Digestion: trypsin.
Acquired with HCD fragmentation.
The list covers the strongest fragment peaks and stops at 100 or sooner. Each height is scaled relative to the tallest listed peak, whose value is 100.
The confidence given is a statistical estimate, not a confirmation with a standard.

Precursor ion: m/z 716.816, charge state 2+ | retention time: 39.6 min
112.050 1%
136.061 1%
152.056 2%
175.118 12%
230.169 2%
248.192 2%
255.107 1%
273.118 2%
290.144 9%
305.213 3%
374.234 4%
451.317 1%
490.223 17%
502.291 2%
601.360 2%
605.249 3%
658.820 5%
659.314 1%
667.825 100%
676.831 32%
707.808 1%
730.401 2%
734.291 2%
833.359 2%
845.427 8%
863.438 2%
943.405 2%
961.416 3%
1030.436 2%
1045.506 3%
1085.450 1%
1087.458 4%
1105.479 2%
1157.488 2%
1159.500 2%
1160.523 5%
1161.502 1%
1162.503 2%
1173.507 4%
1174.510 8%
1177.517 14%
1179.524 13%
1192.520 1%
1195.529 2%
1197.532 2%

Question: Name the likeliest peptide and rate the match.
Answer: (+304.21)-S(+79.97)QVEDAEDR 0.99

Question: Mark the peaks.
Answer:
175.12,y1
290.14,y2
490.22,y4
605.25,y5
734.29,y6
833.36,y7
961.42,y8
943.41,b5
273.12,y2-17
502.29,b2-98
601.36,b3-98
730.40,b4-98
845.43,b5-98
1045.51,b7-98
1160.52,b8-98
667.83,parent-98^2
707.81,parent-18^2
305.21,whole tag

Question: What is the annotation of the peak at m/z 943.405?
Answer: Assignment for m/z 943.405: b5, i.e. the first 5 residues (SQVED), charge 1+.

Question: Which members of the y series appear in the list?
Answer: y1, y2, y4, y5, y6, y7 and y8.

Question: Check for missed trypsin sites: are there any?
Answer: The peptide contains none.